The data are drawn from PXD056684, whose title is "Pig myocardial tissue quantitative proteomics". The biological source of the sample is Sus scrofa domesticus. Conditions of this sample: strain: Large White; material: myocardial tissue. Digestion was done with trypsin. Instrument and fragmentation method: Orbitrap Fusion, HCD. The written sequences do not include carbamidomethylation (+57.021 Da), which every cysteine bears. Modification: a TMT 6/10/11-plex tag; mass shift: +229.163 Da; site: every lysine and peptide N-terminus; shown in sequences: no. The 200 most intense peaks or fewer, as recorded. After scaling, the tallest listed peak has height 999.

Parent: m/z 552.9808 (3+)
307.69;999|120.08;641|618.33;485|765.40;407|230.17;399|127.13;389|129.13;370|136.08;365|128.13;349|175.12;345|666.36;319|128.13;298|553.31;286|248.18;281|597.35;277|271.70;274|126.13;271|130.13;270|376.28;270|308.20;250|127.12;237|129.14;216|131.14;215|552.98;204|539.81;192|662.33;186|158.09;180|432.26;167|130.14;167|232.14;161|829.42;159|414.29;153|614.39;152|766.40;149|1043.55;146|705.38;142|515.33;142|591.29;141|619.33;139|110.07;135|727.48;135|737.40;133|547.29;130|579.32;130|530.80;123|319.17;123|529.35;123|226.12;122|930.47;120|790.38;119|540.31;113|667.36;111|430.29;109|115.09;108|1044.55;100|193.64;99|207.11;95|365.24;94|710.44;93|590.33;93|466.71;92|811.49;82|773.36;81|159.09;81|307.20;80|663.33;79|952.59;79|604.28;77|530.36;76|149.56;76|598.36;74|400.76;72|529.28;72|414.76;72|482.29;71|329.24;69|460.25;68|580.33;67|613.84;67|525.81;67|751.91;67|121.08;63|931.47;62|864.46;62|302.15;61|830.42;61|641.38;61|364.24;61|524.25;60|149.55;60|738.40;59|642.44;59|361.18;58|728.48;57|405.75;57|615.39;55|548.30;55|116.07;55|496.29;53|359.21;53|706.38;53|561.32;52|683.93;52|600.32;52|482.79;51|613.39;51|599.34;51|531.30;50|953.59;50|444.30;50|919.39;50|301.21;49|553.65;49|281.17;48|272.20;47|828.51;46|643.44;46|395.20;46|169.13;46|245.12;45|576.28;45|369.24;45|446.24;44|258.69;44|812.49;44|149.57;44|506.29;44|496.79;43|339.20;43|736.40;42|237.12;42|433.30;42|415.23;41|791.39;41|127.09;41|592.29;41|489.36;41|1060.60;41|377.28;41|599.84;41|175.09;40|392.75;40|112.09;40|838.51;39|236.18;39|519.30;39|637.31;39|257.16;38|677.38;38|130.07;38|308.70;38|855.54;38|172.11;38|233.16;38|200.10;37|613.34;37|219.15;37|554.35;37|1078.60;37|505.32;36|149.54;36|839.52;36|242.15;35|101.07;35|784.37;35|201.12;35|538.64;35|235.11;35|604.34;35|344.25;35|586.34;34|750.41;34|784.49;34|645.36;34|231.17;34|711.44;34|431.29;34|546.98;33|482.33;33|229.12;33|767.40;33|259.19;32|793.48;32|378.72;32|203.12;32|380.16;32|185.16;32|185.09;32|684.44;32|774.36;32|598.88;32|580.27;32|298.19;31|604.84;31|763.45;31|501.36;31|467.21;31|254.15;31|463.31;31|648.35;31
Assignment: RLDLTYSFLGSR
Match confidence: 99%
Modified residues: only the fixed ones; Precursor error: +0.5 ppm; Intensity explained: 52%; Bond coverage: 9 of 11; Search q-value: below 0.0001; Observed mass: 1655.921 Da
Peak assignments: imm R-NH3 112.09, imm F 120.08, imm F isotope 121.08, tag reporter 126.13, tag reporter 127.12, tag reporter 127.13, tag reporter 128.13, tag reporter 128.13, tag reporter 129.13, tag reporter 129.14, tag reporter 130.13, tag reporter 130.14, tag reporter 131.14, imm Y 136.08, y1-NH3 158.09, y1 175.12, b1++ 193.64, internal-LD-CO 201.12, internal-SF-CO 207.11, internal-LD 229.12, tag ion 230.17, tag ion isotope 231.17, internal-SF 235.11, y2-NH3 245.12, y3-NH3 302.15, b3++ 307.69, b3++ isotope 308.20, b3++ 2nd isotope 308.70, y3 319.17, b4++ 364.24, b5-H2O++ 405.75, b5++ 414.76, y4-NH3 415.23, y4 432.26, b2-NH3 482.33, b6++ 496.29, b6++ isotope 496.79, b7-H2O++ 530.80, b7-H2O++ isotope 531.30, b7++ 539.81, b7++ isotope 540.31, precursor-H2O+++ 546.98, precursor+++ 552.98, precursor+++ isotope 553.31, precursor+++ 2nd isotope 553.65, y5 579.32, b3-NH3 597.35, b3-NH3 isotope 598.36, b8-H2O++ 604.34, b8-H2O++ isotope 604.84, b8++ 613.34, y6-H2O 648.35, y6 666.36, y6 isotope 667.36, b4-NH3 710.44, b4-NH3 isotope 711.44, b5-NH3 811.49, b5-NH3 isotope 812.49, b5 828.51, y7 829.42, y7 isotope 830.42, y8 930.47, y8 isotope 931.47, y9 1043.55, y9 isotope 1044.55, b7-H2O 1060.60, b7 1078.60
Likely also present: ESTAFVQAMVEGR (3+, m/z 551.95): y2 232.14, y3 361.18, b2 446.24, y4 460.25, b3 547.29, y5 591.29, b4 618.33, y6 662.33, b5 765.40, b6 864.46